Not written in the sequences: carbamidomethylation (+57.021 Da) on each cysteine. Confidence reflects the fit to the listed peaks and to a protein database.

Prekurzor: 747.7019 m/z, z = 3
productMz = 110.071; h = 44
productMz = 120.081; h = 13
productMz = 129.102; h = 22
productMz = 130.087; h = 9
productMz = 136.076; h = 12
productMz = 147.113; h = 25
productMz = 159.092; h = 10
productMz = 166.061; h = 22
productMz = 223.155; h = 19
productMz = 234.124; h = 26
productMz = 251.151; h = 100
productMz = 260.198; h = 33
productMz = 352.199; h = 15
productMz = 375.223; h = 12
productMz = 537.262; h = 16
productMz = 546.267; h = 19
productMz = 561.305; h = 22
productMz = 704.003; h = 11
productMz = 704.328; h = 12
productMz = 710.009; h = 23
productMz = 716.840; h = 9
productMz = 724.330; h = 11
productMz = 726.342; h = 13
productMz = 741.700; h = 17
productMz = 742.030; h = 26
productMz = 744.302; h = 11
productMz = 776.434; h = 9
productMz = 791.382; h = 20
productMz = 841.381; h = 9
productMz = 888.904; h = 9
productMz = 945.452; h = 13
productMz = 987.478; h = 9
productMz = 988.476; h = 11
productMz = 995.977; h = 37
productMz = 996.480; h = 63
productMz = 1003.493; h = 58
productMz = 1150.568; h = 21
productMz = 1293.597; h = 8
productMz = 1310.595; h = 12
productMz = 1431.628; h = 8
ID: LHTLVTEHCFPDMVWDLK
Assignment confidence: firm
Lower-ranked matches: none found
Formula: C102H153N25O28S2
Calculated mass: 2240.0758 Da
Intensity explained: 81%
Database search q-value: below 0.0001
Source protein: Large ribosomal subunit protein mL45 (Mrpl45, Q9D0Q7)
Residues: 160-177
Species: Mus musculus
Order not fixed by the main ion series: V5-E7, P11-V14
Marked peaks:
251.151	b2
996.480	y16²⁺ iso1
1003.493	y8
110.071	imm(H)
995.977	y16²⁺
260.198	y2
742.030	precursor-NH3³⁺
147.113	y1
710.009	y17³⁺
129.102	y1-H2O
561.305	y4
1150.568	y9
546.267	b9²⁺
223.155	a2
741.700	precursor-H2O³⁺
537.262	b9-H2O²⁺
352.199	b3
120.081	imm(F)
945.452	y15²⁺
375.223	y3
1310.595	y10
724.330	y11²⁺
744.302	internal PDMVWD
159.092	imm(W)
716.840	b12-H2O²⁺
888.904	y14²⁺
130.087	y1-NH3
776.434	b7-H2O

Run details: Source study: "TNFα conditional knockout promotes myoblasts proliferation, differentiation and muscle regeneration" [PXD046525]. The sample under study is from Mus musculus. Recorded for this sample: material: primary myoblasts; genotype: floxed control (Tnf flox); time: 2 days differentiation; extract: cytoplasmic protein fraction. For digestion, trypsin was used. Spectra were recorded on Orbitrap Exploris 480 using HCD fragmentation.